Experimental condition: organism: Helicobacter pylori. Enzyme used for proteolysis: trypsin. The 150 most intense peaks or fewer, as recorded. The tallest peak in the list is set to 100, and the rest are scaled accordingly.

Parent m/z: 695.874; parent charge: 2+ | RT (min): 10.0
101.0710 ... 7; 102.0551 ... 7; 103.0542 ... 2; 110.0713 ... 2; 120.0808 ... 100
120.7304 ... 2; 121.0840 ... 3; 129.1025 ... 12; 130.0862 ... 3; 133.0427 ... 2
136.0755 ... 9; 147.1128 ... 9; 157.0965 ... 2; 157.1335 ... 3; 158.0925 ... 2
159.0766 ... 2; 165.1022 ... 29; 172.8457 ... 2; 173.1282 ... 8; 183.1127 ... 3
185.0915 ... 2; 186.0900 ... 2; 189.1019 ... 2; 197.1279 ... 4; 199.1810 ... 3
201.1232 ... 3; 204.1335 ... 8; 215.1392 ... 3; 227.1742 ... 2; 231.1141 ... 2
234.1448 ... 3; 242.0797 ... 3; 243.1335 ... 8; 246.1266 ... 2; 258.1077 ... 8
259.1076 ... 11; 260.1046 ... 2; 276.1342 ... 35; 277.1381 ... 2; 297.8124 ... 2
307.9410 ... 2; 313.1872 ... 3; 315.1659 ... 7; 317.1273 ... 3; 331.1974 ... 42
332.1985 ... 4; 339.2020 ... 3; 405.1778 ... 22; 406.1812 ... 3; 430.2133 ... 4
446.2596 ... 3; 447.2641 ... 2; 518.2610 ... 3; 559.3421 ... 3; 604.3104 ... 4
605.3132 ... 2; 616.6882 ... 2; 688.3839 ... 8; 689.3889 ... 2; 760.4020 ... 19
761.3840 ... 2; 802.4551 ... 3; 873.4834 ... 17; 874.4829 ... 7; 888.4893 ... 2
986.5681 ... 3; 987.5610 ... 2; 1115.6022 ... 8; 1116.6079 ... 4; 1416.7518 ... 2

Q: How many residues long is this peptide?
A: 12 residues in total.

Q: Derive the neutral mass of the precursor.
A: It is 1389.733 Da, since (m/z − 1.00728) × 2 gives that value.

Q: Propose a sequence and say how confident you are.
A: {"FQEILGVC[+57.0215]IPSK": "secure, 99%"}

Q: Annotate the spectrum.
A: 101.0710 is immonium Q, 102.0551 is immonium E, 120.0808 is immonium F, 121.0840 is immonium F isotope, 129.1025 is y1-H2O, 130.0862 is y1-NH3, 133.0427 is immonium C(cam), 147.1128 is y1, 157.0965 is internal GV, 185.0915 is internal PS, 199.1810 is internal IL-CO, 215.1392 is internal EI-CO, 227.1742 is internal IL, 234.1448 is y2, 243.1335 is internal EI, 258.1077 is internal QE, 259.1076 is b2-NH3, 260.1046 is internal VC[+57.0215], 276.1342 is b2, 277.1381 is b2 isotope, 313.1872 is y3-H2O, 317.1273 is internal GVC[+57.0215], 331.1974 is y3, 332.1985 is y3 isotope, 405.1778 is b3, 406.1812 is b3 isotope, 430.2133 is internal LGVC[+57.0215], 518.2610 is b4, 604.3104 is y5, 605.3132 is y5 isotope, 760.4020 is y7, 873.4834 is y8, 874.4829 is y8 isotope, 986.5681 is y9

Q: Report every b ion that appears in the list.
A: b2, b3 and b4.

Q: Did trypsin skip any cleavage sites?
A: None.

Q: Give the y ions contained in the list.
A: y1, y2, y3, y5, y7, y8 and y9.

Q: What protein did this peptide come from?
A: Aminotransferase class V-fold PLP-dependent enzyme (RGC63_02315, A0AAW9K8K2, Helicobacter pylori), residues 110 to 121; the same sequence is also encoded elsewhere (other genes: 36).